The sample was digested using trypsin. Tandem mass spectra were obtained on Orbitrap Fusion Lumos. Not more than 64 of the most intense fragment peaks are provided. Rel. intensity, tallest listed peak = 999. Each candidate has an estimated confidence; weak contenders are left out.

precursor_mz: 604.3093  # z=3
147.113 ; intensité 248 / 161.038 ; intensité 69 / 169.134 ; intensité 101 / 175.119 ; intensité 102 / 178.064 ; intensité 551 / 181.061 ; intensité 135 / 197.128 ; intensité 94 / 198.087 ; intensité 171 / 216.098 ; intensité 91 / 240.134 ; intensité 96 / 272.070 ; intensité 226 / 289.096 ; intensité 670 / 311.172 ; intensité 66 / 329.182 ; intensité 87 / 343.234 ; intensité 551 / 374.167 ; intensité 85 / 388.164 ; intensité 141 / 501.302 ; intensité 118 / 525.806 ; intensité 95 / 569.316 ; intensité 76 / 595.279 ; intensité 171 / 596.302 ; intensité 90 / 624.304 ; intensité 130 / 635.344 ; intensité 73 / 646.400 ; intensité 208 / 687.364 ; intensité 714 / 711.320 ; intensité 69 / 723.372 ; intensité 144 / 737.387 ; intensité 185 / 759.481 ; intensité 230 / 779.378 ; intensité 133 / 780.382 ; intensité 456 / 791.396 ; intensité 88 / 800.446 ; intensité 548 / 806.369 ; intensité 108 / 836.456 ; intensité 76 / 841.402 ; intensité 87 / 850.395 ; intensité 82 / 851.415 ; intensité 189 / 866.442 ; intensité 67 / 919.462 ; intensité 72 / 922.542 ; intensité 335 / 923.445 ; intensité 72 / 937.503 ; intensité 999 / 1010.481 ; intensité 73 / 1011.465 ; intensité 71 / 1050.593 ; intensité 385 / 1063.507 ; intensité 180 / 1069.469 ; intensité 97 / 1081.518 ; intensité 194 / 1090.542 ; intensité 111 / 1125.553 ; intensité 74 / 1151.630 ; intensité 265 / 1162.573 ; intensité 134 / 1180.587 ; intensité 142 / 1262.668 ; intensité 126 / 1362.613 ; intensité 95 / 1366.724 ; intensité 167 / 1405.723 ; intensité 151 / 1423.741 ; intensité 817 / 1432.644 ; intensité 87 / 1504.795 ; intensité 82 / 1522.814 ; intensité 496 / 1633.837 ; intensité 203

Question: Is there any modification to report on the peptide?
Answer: Yes, the peptide has carbamidomethylation on C1.

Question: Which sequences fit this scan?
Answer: {"C[Carbamidomethyl]QVGSQTLHIGESAPVK": 0.99}

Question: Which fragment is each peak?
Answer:
147.113  y1
343.234  y3
501.302  y5
687.364  y7
800.446  y8
937.503  y9
1050.593  y10
525.806  y10^2
1151.630  y11
1366.724  y13
1423.741  y14
1522.814  y15
289.096  b2
388.164  b3
1011.465  b9
1262.668  y12-NH3
1405.723  y14-H2O
1504.795  y15-H2O
1633.837  y16-NH3
272.070  b2-NH3
169.134  int(PV-CO)
197.128  int(PV)
374.167  int(GSQT)
Further peaks fit a co-eluting peptide: ASGAYIFRPVK/2 at m/z 604.84, with b3 216.098, y5 646.400, y6 759.481, y7 922.542